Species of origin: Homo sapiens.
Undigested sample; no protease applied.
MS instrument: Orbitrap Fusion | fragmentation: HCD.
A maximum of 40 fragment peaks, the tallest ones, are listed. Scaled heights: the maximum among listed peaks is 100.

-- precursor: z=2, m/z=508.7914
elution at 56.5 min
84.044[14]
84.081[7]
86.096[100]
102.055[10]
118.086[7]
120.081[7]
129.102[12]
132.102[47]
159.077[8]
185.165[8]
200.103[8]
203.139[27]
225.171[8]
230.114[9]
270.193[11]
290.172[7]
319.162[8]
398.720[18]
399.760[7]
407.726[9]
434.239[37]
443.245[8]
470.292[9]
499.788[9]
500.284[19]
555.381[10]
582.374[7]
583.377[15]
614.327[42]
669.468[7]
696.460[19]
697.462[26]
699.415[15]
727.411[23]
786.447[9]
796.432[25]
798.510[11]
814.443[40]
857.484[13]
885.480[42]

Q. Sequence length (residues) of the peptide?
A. Residues: 9.

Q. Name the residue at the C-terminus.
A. The residue is leucine or isoleucine (L/I).

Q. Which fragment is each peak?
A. y1 (132.10); y2 (203.14); y3 (290.17); b2 (270.19); b4 (500.28); b5 (614.33); b6 (727.41); b7 (814.44); b7(2+) (407.73); b8 (885.48); b8(2+) (443.25); b7-18 (796.43); b7-18(2+) (398.72); b8-18(2+) (434.24); a6 (699.42); a7 (786.45); a8 (857.48); precursor-18(2+) (499.79); int. SA (159.08); Imm-E-18 (84.04); Imm-L/I (86.10); Imm-E (102.06)

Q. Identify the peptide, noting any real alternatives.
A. RLTENLSAL
Certainty: high, 99%
Could also be: -